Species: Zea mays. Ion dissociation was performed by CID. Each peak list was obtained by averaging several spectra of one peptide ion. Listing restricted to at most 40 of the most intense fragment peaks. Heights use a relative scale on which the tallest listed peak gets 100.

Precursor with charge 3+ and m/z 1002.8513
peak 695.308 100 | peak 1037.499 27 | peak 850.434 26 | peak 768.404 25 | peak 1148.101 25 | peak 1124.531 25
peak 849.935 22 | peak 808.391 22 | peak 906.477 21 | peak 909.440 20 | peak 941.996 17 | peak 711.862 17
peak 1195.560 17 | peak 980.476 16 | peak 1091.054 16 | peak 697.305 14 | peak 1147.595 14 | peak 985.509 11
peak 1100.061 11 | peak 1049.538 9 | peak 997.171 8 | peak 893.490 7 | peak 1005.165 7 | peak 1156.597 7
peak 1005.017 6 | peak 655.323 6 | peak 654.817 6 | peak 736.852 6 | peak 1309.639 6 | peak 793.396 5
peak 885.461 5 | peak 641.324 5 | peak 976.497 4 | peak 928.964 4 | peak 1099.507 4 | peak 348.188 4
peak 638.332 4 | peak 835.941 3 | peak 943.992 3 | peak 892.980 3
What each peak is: 695.308 (y_6), 808.391 (y_7), 909.440 (y_8), 980.476 (y_9), 1037.499 (y_10), 1124.531 (y_11), 1195.560 (y_12), 1099.507 (b_11), 1309.639 (b_13), 655.323 (b_13^2+), 711.862 (b_14^2+), 768.404 (b_15^2+), 849.935 (b_16^2+), 906.477 (b_17^2+), 941.996 (b_18^2+), 985.509 (b_19^2+), 1049.538 (b_21^2+), 1100.061 (b_22^2+), 1156.597 (b_23^2+), 976.497 (b_19-18^2+), 1005.017 (b_20-18^2+), 1091.054 (b_22-18^2+), 1147.595 (b_23-18^2+), 1148.101 (b_23-17^2+), 997.171 (prec-17^3+), 348.188 (internal-YIA), 850.434 (b_16^2+ M+1)
Peptide matches:
1) FASGESLHGVNPILLYIASGATIPC(cam)FSGK (prob. 90%)
PTMs: carbamidomethylation on C25 | Molecular formula: C137H212N34O40S | Calculated mass: 3005.5321 Da | Residues the ladder does not order: F1-N11, P12-I13, P24-K29